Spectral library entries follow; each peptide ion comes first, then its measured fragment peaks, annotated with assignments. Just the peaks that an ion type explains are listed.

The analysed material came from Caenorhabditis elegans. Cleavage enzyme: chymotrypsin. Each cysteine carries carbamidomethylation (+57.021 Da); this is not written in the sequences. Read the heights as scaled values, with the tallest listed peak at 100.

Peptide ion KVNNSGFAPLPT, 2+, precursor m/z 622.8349
(120.081, 6) = F immonium
(141.102, 1) = int(AP-28)
(169.097, 1) = int(AP)
(199.108, 7) = y2-18
(205.097, 5) = int(GF)
(211.144, 3) = b2-17
(217.118, 100) = y2
(228.170, 1) = b2
(282.183, 2) = int(APL)
(325.188, 2) = b3-17
(330.202, 2) = y3
(543.293, 2) = b5
(600.311, 3) = b6
(684.373, 2) = y7-18
(747.380, 6) = b7
(790.422, 3) = a8
(801.393, 4) = b8-17
(818.417, 20) = b8
(915.473, 4) = b9
(1000.562, 6) = a10
(1011.527, 4) = b10-17
(1028.556, 14) = b10
Confidence: confident, 99%

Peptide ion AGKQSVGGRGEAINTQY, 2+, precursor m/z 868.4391
(182.081, 9) = y1
(186.124, 29) = int(GK)
(198.087, 15) = int(QS-18)
(216.098, 14) = int(QS)
(230.114, 31) = int(TQ)
(240.134, 9) = b3-17
(257.161, 21) = b3
(292.129, 50) = y2-18
(310.141, 14) = y2
(367.208, 20) = b4-18
(385.220, 50) = b4
(472.251, 12) = b5
(514.270, 10) = b11^2
(540.783, 13) = b12-18^2
(549.787, 15) = b12^2
(571.320, 13) = b6
(713.874, 14) = b15^2
(740.362, 10) = y14^2
(777.897, 10) = b16^2
(1027.530, 50) = b11
(1098.568, 40) = b12
(1148.539, 12) = y11-17
(1165.558, 86) = y11
(1183.657, 100) = a13
(1211.652, 62) = b13
(1264.630, 33) = y12
(1297.706, 22) = a14
(1325.693, 90) = b14
(1333.650, 15) = y13-18
(1351.661, 80) = y13
(1398.750, 36) = a15
(1408.730, 32) = b15-18
(1426.741, 19) = b15
(1462.703, 21) = y14-17
(1479.718, 41) = y14
Confidence: confident, 99%

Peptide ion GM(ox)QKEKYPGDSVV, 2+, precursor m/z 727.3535
(136.076, 26) = Y immonium
(141.066, 16) = b2-64
(205.064, 38) = b2
(269.124, 26) = b3-64
(270.109, 100) = int(PGD)
(333.123, 13) = b3
(357.141, 35) = int(PGDS)
(359.157, 9) = int(GDSV)
(432.209, 10) = b7-18^2
(433.173, 13) = int(YPGD)
(456.209, 16) = int(PGDSV)
(489.740, 18) = b8^2
(518.250, 18) = b9^2
(526.263, 20) = b5-64
(549.304, 13) = int(KEKY)
(555.283, 9) = y6-18
(572.250, 11) = b5-18
(573.287, 76) = y6
(575.766, 13) = b10^2
(590.264, 21) = b5
(610.275, 28) = b11-18^2
(619.281, 18) = b11^2
(668.812, 10) = b12^2
(695.357, 14) = p-64^2
(718.354, 27) = b6
(817.422, 60) = b7-64
(863.413, 18) = b7-18
(881.420, 35) = b7
(1121.580, 13) = y10
(1173.553, 31) = b11-64
(1237.567, 16) = b11
Confidence: confident, 99%